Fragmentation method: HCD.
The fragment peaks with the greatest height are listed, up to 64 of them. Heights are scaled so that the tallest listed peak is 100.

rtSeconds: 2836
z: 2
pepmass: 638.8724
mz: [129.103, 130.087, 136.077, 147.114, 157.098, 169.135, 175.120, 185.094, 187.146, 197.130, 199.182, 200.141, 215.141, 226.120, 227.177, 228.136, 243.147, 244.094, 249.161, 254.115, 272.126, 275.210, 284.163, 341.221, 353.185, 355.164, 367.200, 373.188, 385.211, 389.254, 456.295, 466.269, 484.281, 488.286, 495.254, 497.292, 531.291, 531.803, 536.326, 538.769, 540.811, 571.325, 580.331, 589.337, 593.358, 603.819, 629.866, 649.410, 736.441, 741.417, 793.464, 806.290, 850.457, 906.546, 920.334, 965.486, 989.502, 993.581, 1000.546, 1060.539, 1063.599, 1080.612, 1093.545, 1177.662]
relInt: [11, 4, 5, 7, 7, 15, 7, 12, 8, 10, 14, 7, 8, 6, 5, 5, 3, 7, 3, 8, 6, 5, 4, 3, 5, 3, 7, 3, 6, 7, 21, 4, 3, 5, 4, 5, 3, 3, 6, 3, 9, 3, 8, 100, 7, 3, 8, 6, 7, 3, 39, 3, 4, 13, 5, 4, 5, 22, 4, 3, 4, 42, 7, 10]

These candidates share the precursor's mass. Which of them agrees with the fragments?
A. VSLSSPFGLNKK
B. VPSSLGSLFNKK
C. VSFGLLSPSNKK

Best fit: B
Count the b and y ions that match: 5 for A, 18 for B and 5 for C.

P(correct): 0.99
Marked peaks:
y1: 147.11
y2: 275.21
y3: 389.25
y4: 536.33
y5: 649.41
y6: 736.44
y7: 793.46
y8: 906.55
y9: 993.58
y9^2: 497.29
y10: 1080.61
y10^2: 540.81
y11: 1177.66
y11^2: 589.34
b2: 197.13
b3: 284.16
b5: 484.28
b8: 741.42
y1-18: 129.10
y1-17: 130.09
y9-18^2: 488.29
y10-18^2: 531.80
y11-18^2: 580.33
b4-18: 353.19
b5-18: 466.27
a2: 169.14
parent-18^2: 629.87
int(PS-28): 157.10
int(PS): 185.09
int(NK): 243.15
int(PSS-18): 254.12
int(PSS): 272.13
int(PSSL): 385.21